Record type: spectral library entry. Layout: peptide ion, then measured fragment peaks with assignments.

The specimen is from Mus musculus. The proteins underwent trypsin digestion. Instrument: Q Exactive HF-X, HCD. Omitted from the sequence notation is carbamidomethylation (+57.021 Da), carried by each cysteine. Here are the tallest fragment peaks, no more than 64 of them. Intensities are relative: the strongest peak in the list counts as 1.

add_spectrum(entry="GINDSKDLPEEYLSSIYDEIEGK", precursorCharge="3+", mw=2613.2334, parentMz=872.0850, ms2=[(121.032, 0.06), (122.081, 0.09), (129.102, 0.20, "y1-H2O"), (134.993, 0.20), (136.075, 1.00, "imm. Y"), (143.118, 0.30, "a2"), (147.112, 0.06, "y1"), (153.003, 0.07), (160.042, 0.09), (171.112, 0.13, "b2"), (173.128, 0.07, "internal LS-CO"), (176.019, 0.10), (178.053, 0.20), (194.030, 0.06), (200.986, 0.06), (201.123, 0.10, "internal LS"), (203.019, 0.31), (204.134, 0.29, "y2"), (210.025, 0.33), (212.040, 0.17), (227.102, 0.21, "internal PE"), (237.007, 0.07), (245.076, 0.06, "internal DE"), (249.159, 0.11, "internal YL-CO"), (270.145, 0.09), (277.154, 0.08, "internal YL"), (279.097, 0.07, "internal YD"), (315.165, 0.26, "y3-H2O"), (333.176, 0.30, "y3"), (352.016, 0.08), (356.144, 0.36, "internal PEE"), (357.031, 0.09), (408.139, 0.15, "internal YDE"), (446.259, 0.18, "y4"), (487.207, 0.06), (519.208, 0.11, "internal PEEY"), (521.217, 0.07), (535.256, 0.06, "b10 2+"), (575.302, 0.17, "y5"), (585.788, 0.06), (591.273, 0.07, "b11-NH3 2+"), (599.781, 0.27, "b11 2+"), (624.766, 0.06), (632.293, 0.06, "internal PEEYL"), (667.313, 0.09), (673.314, 0.14), (681.314, 0.19, "b12 2+"), (690.328, 0.25, "y6"), (712.342, 0.06), (730.333, 0.10, "b7"), (825.404, 0.06, "b8-H2O"), (843.419, 0.48, "b8"), (853.391, 0.77, "y7"), (962.445, 0.06), (966.477, 0.24, "y8"), (1018.975, 0.06), (1028.447, 0.08), (1053.506, 0.34, "y9"), (1069.509, 0.12, "b10"), (1140.539, 0.65, "y10"), (1145.620, 0.08), (1198.556, 0.46, "b11"), (1253.621, 0.13, "y11"), (1361.624, 0.19, "b12")])
Confidence in the match: confident, 99%

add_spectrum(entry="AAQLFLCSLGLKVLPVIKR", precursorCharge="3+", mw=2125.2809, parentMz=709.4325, ms2=[(120.081, 0.38, "imm. F"), (121.032, 0.19), (122.081, 0.53), (129.102, 0.74), (133.086, 0.36), (134.993, 0.58), (136.076, 0.19), (139.112, 0.11), (143.081, 0.35, "b2"), (147.113, 0.15), (148.955, 0.11), (153.004, 0.24), (155.117, 0.11), (160.043, 0.28), (173.129, 0.13), (175.119, 0.28, "y1"), (176.020, 0.40), (177.114, 0.13), (178.053, 0.88), (183.150, 0.11), (194.031, 0.27), (198.112, 0.28), (200.103, 0.13), (201.124, 0.14), (203.019, 0.44), (205.035, 0.14), (210.025, 1.00), (212.021, 0.14), (212.041, 0.38), (214.155, 0.14), (230.150, 0.13), (233.166, 0.14), (234.992, 0.12), (237.123, 0.15), (242.150, 0.11), (260.041, 0.20), (261.160, 0.14), (271.140, 0.78, "b3"), (292.068, 0.15), (294.996, 0.20), (307.115, 0.21), (310.990, 0.13), (327.021, 0.34), (352.015, 0.30), (384.042, 0.21), (384.224, 0.14, "b4"), (577.324, 0.14), (612.419, 0.53, "y5"), (631.364, 0.17), (631.611, 0.14), (656.067, 0.13), (662.452, 0.12), (676.391, 0.16), (725.503, 0.28, "y6"), (741.963, 0.44, "y13 2+"), (789.470, 0.20), (798.506, 0.57, "y14 2+"), (824.569, 0.34, "y7"), (825.583, 0.14), (872.039, 0.93, "y15 2+"), (928.581, 0.56, "y16 2+"), (952.668, 0.29, "y8"), (984.095, 0.12, "y17-NH3 2+"), (1122.773, 0.31, "y10")])
Confidence in the match: confident, 99%

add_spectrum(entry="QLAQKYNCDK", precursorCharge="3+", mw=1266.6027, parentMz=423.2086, ms2=[(129.066, 0.12), (129.103, 1.00, "y1-H2O"), (130.087, 0.19, "y1-NH3"), (131.070, 0.06), (133.043, 0.03, "imm. C(cam)"), (136.076, 0.40, "imm. Y"), (141.065, 0.09), (147.113, 0.22, "y1"), (159.113, 0.18), (175.119, 0.04), (183.077, 0.11), (196.145, 0.39), (197.129, 0.75), (200.103, 0.22, "internal AQ"), (214.156, 0.17, "a2"), (222.124, 0.03), (224.140, 0.21, "b2-H2O"), (225.123, 0.09, "b2-NH3"), (226.118, 0.03), (239.150, 0.09), (240.134, 0.22), (262.140, 0.12, "y2"), (267.655, 0.07), (275.081, 0.06, "internal NC"), (276.065, 0.06, "internal CD"), (278.114, 0.06, "internal YN"), (279.135, 0.03), (295.178, 0.19, "b3-H2O"), (312.204, 0.03), (343.704, 0.09), (348.696, 0.07), (349.190, 0.07), (357.702, 0.06, "b6-H2O 2+"), (382.735, 0.06), (395.242, 0.03), (404.160, 0.03, "y3-H2O"), (405.677, 0.07, "y6-NH3 2+"), (411.531, 0.08), (414.188, 0.16, "y6 2+"), (417.205, 0.21, "precursor-H2O 3+"), (438.144, 0.03, "internal YNC"), (440.263, 0.06), (465.743, 0.03), (469.214, 0.13, "y7-H2O 2+"), (469.708, 0.38, "y7-NH3 2+"), (491.265, 0.03, "internal AQKY"), (496.218, 0.23), (505.226, 0.03, "y8-NH3 2+"), (513.738, 0.17, "y8 2+"), (519.189, 0.09, "y4-NH3"), (536.214, 0.41, "y4"), (536.287, 0.03), (551.334, 0.07, "b5-H2O"), (552.253, 0.03, "b9-H2O 2+"), (561.260, 0.07, "b9 2+"), (626.299, 0.03), (681.270, 0.06, "y5-H2O"), (682.260, 0.07), (696.367, 0.06), (698.384, 0.03), (699.277, 0.61, "y5"), (810.351, 0.03, "y6-NH3"), (827.372, 0.31, "y6"), (829.384, 0.03)])
Confidence in the match: confident, 99%

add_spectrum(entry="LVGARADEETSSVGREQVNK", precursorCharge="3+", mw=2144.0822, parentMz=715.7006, ms2=[(122.081, 0.13), (129.055, 0.31), (129.102, 0.94, "y1-H2O"), (130.086, 0.29, "y1-NH3"), (131.070, 0.77), (147.113, 0.50, "y1"), (149.081, 0.76), (167.091, 0.19), (176.020, 0.12), (178.053, 0.70), (185.165, 0.86, "a2"), (187.096, 0.17), (205.107, 0.49), (209.092, 0.12), (210.025, 0.39), (212.041, 0.32), (213.160, 0.28, "b2"), (223.117, 0.58), (226.118, 0.34), (237.134, 0.21), (241.128, 0.29), (244.129, 0.25, "y2-NH3"), (260.041, 0.19), (261.156, 0.59, "y2"), (279.144, 0.28), (297.154, 0.39), (315.165, 0.27), (353.180, 0.18), (371.191, 0.20), (389.201, 0.31), (427.218, 0.13), (445.225, 0.17), (448.202, 0.32), (463.238, 0.76), (471.234, 0.14, "b9 2+"), (494.774, 0.15), (495.277, 0.16), (510.308, 0.37), (602.818, 0.15, "y11 2+"), (683.384, 0.21, "b7"), (699.363, 0.50), (709.698, 0.13, "precursor-H2O 3+"), (710.027, 0.35, "precursor-NH3 3+"), (729.314, 0.14), (763.444, 0.16), (812.435, 0.18, "b8"), (813.428, 0.25, "y7-NH3"), (829.408, 0.18, "b16 2+"), (830.453, 0.32, "y7"), (879.442, 0.13), (879.942, 0.17), (893.441, 0.61, "b17 2+"), (913.481, 0.13), (928.976, 0.63), (929.479, 0.79), (941.466, 0.33, "b9"), (942.974, 0.53, "b18 2+"), (958.460, 0.25, "y18-NH3 2+"), (966.968, 0.33, "y18 2+"), (999.997, 0.65, "b19 2+"), (1000.493, 1.00, "b19 2+ isotope"), (1009.004, 0.17), (1016.537, 0.20, "y9"), (1103.575, 0.15, "y10")])
Confidence in the match: confident, 99%